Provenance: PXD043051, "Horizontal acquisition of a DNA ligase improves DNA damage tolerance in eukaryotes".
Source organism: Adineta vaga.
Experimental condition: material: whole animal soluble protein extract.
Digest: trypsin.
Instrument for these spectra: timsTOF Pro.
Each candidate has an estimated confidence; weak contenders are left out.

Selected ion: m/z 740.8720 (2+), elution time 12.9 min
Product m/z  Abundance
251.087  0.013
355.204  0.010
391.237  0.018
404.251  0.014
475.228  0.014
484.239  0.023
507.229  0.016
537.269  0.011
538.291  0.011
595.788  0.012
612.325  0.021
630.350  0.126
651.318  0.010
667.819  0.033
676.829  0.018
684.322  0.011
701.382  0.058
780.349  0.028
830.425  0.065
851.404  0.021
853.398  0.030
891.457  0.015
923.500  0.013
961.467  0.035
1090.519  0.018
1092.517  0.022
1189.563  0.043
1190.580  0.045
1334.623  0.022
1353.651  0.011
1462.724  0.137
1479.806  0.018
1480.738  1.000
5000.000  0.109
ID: KYVEMEAPEKEK - 99%
Mass error: +1.0 ppm; Intensity explained: 76%; Backbone bonds with an ion: 9 of 11; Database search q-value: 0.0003; Observed mass: 1479.729 Da; Order taken from the database: P8-E9, K10-E11
Peak labels: 404.251 [y3], 630.350 [y5], 701.382 [y6], 830.425 [y7], 961.467 [y8], 1090.519 [y9], 1189.563 [y10], 676.829 [y11^2], 391.237 [b3], 651.318 [b5], 780.349 [b6], 851.404 [b7], 1334.623 [b11], 667.819 [b11^2], 612.325 [y5-H2O], 1480.738 [precursor], 484.239 [internal PEKE]